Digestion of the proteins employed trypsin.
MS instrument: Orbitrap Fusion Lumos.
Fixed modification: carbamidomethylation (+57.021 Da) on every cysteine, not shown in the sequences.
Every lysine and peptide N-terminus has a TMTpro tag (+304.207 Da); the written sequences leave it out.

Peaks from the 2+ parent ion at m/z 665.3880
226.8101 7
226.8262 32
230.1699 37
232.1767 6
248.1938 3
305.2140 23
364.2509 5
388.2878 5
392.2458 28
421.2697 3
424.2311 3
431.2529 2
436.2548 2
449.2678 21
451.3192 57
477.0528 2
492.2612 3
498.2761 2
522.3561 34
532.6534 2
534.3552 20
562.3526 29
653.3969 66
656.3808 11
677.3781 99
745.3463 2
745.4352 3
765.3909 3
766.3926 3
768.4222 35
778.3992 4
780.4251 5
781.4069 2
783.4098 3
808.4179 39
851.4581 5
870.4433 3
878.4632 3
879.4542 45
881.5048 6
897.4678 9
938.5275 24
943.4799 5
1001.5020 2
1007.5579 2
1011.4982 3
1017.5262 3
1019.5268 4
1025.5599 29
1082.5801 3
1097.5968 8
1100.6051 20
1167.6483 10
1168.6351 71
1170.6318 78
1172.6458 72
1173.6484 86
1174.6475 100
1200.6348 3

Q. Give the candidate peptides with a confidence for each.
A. {"SGIDMAK": "confident"}

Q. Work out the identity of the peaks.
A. 677.3781 [b4], 653.3969 [y3], 451.3192 [y1], 879.4542 [b6], 808.4179 [b5], 768.4222 [y4], 522.3561 [y2], 562.3526 [b3], 392.2458 [b1], 938.5275 [y6], 305.2140 [whole tag], 449.2678 [b2], 534.3552 [a3], 656.3808 [precursor-H2O²⁺], 881.5048 [y5], 364.2509 [a1], 780.4251 [a5], 851.4581 [a6], 421.2697 [a2], 431.2529 [b2-H2O]

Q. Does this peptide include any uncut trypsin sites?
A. No.

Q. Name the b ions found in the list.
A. b1, b2, b3, b4, b5 and b6.

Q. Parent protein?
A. Large ribosomal subunit protein uL18 (rplR, Q6MJ28), residues 70 to 76.

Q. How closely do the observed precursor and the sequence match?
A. With a calculated m/z of 665.3882, the error comes to -0.4 ppm.